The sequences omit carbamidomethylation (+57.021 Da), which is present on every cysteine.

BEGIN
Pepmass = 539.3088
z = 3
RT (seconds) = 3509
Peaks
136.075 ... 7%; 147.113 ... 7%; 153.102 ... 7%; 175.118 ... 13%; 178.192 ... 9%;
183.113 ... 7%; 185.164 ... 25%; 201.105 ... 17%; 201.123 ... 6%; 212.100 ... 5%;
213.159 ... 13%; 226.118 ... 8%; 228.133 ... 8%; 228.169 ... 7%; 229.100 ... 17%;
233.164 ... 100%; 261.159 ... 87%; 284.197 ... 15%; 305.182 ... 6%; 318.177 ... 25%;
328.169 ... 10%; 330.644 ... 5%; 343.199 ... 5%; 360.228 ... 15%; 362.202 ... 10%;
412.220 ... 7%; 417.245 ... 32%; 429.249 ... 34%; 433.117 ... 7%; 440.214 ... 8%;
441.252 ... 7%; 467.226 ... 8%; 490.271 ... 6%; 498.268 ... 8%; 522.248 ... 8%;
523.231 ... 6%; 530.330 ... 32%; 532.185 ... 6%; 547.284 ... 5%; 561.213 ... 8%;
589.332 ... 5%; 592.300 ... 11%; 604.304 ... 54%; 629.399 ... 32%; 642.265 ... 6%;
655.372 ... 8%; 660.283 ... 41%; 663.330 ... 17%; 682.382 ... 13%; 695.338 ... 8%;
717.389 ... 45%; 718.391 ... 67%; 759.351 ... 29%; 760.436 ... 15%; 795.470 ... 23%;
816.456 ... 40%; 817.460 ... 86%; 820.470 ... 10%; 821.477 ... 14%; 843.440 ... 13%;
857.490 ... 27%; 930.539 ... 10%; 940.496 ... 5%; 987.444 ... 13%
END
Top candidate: VAGIAAALGGGVLGFTGGK
Chance of being right: 60%
Neutral mass: 1614.905 Da
Peak annotations:
261.159	y3
817.460	y9-H2O
760.436	y8-H2O
820.470	b11-H2O
362.202	y4
228.133	b3
147.113	y1
153.102	b2-H2O
Another precursor seems to contribute: VKDSDDVPMVLVGNK [z=3] - b2 228.169, y3 318.177, b3 343.199, y4 417.245, y5 530.330, y6 629.399, b6 660.283, b7 759.351, y8 857.490, b9 987.444

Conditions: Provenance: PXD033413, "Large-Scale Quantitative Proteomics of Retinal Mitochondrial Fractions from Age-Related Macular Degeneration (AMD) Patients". The sample comes from Homo sapiens. Conditions of this sample: material: retinal pigment epithelium, organelle-enriched fraction; clinical group: early AMD (Minnesota Grading System stage 2). Proteolysis: trypsin. These spectra were measured on Orbitrap Fusion Lumos.